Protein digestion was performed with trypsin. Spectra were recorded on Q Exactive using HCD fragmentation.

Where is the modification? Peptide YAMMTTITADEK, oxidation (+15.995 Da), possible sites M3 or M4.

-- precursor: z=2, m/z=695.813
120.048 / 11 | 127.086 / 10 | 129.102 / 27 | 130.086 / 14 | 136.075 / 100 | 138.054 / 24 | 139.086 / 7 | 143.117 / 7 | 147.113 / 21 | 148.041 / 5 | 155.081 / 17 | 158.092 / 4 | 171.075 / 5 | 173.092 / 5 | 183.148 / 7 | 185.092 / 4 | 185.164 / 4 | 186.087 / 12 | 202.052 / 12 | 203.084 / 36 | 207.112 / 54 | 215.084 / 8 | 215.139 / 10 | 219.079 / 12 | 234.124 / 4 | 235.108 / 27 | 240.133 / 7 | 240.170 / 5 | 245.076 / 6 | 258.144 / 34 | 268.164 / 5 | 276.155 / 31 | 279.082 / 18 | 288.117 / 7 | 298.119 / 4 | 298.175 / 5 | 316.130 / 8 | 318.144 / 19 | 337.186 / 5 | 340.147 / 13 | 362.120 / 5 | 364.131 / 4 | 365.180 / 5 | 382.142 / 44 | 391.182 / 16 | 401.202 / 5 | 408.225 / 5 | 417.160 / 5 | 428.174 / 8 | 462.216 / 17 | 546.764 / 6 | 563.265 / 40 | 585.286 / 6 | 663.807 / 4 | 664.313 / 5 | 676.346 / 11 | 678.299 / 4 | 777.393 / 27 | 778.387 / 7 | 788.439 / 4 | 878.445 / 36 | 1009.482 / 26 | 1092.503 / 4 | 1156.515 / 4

The signal assigned to b3 at 382.142 and y9 at 1009.482 is compatible with M3 and not with M4. YAM(+15.99)MTTITADEK, with M3 as the site.

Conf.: 0.99
Peaks accounted for: y1-18 at 129.102 | y1-17 at 130.086 | Y immonium at 136.075 | y1 at 147.113 | TA-18 internal at 155.081 | TA internal at 173.092 | a2 at 207.112 | TI internal at 215.139 | AM(+15.99) internal at 219.079 | b2 at 235.108 | DE internal at 245.076 | y2-18 at 258.144 | y2 at 276.155 | M(+15.99)M internal at 279.082 | TAD internal at 288.117 | b3-64 at 318.144 | b3-18 at 364.131 | b3 at 382.142 | y3 at 391.182 | ITAD internal at 401.202 | TADE internal at 417.160 | y4 at 462.216 | y5 at 563.265 | y6 at 676.346 | y7 at 777.393 | y8 at 878.445 | y9 at 1009.482 | y10 at 1156.515